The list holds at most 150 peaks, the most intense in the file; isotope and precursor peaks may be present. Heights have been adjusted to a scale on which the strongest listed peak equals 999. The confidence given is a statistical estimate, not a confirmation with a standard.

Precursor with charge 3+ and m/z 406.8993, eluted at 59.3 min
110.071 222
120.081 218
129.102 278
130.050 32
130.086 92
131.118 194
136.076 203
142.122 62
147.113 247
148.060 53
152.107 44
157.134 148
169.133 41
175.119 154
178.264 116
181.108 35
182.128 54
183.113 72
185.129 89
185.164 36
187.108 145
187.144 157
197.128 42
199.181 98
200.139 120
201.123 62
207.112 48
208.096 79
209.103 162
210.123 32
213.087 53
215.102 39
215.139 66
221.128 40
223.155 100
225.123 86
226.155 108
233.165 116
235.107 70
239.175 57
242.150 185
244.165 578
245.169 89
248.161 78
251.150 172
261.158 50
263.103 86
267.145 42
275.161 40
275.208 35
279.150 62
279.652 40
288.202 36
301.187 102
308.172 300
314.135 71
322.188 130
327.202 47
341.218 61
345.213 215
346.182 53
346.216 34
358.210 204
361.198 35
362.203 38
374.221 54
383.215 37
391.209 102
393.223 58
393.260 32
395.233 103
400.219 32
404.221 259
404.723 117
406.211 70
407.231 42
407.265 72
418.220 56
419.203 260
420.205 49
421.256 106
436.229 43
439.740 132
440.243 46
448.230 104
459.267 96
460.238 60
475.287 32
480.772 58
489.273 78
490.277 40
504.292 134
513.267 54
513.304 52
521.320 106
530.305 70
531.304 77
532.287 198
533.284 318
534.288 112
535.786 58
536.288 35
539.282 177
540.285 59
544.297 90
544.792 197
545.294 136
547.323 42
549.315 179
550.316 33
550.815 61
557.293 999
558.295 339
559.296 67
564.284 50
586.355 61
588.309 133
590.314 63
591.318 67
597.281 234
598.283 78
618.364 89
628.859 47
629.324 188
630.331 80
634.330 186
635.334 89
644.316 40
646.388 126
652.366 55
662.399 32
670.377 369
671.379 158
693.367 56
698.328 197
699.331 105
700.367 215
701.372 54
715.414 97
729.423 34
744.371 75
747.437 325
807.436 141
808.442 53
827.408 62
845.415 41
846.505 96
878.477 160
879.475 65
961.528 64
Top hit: LQVAHLPDTPK
Probability: 0.99
Also possible: none
Modifications: none; Formula: C55H91N15O16; Cleavages seen: 9 of 10; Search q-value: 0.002; From protein: Putative RNA-binding protein involved in heterochromatin assembly (NRP1, P32770); Location: 8-18; Taxon: Saccharomyces cerevisiae; Observed mass: 1217.676 Da; Residues the ladder does not order: L1-Q2
Fragment annotation: 147.113: y1; 244.165: y2; 345.213: y3; 460.238: y4; 557.293: y5; 279.150: y5²⁺; 670.377: y6; 807.436: y7; 404.221: y7²⁺; 878.477: y8; 439.740: y8²⁺; 489.273: y9²⁺; 242.150: b2; 341.218: b3; 549.315: b5; 275.161: b5²⁺; 662.399: b6; 129.102: y1-H2O; 130.086: y1-NH3; 226.155: y2-H2O; 327.202: y3-H2O; 539.282: y5-H2O; 652.366: y6-H2O; 544.297: y10-H2O²⁺; 544.792: y10-NH3²⁺; 225.123: b2-NH3; 395.233: b4-NH3; 531.304: b5-H2O; 532.287: b5-NH3; 521.320: a5; 308.172: int. VAH; 314.135: int. PDT; 322.188: int. AHL; 421.256: int. VAHL; 436.229: int. QVAH; 110.071: Imm-H; 245.169: y2 13C; 279.652: y5²⁺ 13C; 346.216: y3 13C; 404.723: y7²⁺ 13C; 440.243: y8²⁺ 13C; 540.285: y5-H2O 13C; 545.294: y10-NH3²⁺ 13C; 550.316: b5 13C; 558.295: y5 13C; 559.296: y5 13C2; 671.379: y6 13C; 808.442: y7 13C; 879.475: y8 13C

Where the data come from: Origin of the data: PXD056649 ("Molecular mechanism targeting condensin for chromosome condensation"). The origin of the sample is Saccharomyces cerevisiae. Experimental condition: material: recombinant full-length Sgo1 with condensin holo-complex; treatment: BS3 crosslinking; extract: gel band, GluC then trypsin digest. The peptides come from proteins digested with trypsin. Data were collected on Orbitrap Fusion Lumos.